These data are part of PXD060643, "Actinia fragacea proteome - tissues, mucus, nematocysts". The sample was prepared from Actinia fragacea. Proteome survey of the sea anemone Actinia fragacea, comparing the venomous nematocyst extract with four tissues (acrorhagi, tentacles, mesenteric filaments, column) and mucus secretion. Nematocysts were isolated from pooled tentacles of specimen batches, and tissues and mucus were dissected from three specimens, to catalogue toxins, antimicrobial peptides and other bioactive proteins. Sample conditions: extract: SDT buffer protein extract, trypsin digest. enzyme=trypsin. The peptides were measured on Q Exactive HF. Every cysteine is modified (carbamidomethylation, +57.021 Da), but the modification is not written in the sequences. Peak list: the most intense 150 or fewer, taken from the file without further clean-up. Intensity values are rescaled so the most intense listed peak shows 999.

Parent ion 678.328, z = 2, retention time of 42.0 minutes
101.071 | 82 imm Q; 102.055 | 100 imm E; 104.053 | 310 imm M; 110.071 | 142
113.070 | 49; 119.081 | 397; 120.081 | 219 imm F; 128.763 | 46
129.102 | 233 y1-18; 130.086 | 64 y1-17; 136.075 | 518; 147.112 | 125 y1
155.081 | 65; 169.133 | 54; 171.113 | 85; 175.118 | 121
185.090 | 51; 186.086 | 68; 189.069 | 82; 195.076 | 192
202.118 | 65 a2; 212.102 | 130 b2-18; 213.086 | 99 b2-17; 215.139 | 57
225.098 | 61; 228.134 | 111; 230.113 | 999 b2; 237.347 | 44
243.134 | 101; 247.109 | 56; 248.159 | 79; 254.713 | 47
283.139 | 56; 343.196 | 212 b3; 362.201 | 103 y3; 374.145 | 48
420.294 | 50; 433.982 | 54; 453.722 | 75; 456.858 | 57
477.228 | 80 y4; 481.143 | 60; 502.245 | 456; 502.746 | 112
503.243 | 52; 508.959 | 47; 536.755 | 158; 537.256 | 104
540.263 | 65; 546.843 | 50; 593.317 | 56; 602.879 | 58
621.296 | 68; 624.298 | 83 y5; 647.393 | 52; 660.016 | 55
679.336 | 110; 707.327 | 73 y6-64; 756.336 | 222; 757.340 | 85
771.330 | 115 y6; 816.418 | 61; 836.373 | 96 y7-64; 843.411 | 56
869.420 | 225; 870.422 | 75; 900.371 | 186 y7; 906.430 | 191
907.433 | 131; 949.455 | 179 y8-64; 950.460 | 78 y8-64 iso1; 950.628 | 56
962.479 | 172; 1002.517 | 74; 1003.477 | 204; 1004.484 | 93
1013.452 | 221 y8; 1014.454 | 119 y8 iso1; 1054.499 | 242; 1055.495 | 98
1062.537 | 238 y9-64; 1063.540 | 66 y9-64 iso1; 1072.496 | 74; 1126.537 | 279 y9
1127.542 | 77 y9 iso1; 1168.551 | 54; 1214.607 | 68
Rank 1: TQILEM(+15.99)FDTNK
P(correct): 0.99
Not ruled out: none
Modified residues: oxidation on M6
Calculated monoisotopic mass: 1354.6439 Da
Explained intensity: 42%
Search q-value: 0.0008
Protein: Calbindin-32-like isoform X1 (LOC116306424, A0A6P8J2P9)
Residues whose order the peaks leave open: T1-Q2, T9-N10